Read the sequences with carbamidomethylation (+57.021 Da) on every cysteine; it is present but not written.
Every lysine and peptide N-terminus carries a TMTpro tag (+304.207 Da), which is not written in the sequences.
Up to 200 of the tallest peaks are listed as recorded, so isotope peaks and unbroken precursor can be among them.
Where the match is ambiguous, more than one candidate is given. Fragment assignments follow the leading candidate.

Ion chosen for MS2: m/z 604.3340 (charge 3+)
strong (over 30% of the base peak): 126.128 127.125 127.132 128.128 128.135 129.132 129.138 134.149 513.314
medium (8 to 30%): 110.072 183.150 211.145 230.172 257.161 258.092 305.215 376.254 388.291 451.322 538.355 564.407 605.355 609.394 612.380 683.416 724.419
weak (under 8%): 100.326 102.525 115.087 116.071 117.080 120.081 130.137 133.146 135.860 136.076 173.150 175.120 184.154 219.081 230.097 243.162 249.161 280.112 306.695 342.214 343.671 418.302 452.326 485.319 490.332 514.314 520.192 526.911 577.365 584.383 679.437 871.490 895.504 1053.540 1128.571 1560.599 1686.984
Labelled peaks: y1 +K (451.322), y2 +S (538.355), y3 +A (609.394), y4 +D (724.419), y5 +F (871.490), y7 +PC (1128.571), b1 +A (376.254), b2 +H (513.314), b2++ (257.161), b3 +V (612.380), b3++ (306.695), b4 +A (683.416), b4++ (342.214), a2 (485.319), a3 (584.383), internal PC-CO (230.097), internal PC (258.092), internal PCFD (520.192), imm. H (110.072), imm. F (120.081), tag ion (305.215), reporter ion (126.128), reporter ion (127.125), reporter ion (127.132), reporter ion (128.128), reporter ion (128.135), reporter ion (129.132), reporter ion (129.138), reporter ion (130.137), reporter ion (133.146), reporter ion (134.149), y1 isotope (452.326), b2 isotope (514.314)
Possible sequences:
- AHVAPCFDASK (99%)
PTMs: only the fixed ones
Mass error: +6.0 ppm
Matched intensity: 81%
Cleavages seen: 9 of 10
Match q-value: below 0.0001
Protein match: Filamin-A (Flna, Q8BTM8)
Location: 1152-1162
Species: Mus musculus
Measured neutral mass: 1809.980 Da
Order not shown by the fragments: P5-C6

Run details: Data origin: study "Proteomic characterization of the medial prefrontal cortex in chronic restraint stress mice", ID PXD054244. The sample was prepared from Mus musculus. Conditions of this sample: material: medial prefrontal cortex. Proteins were digested with trypsin. Spectra from Orbitrap Fusion Lumos.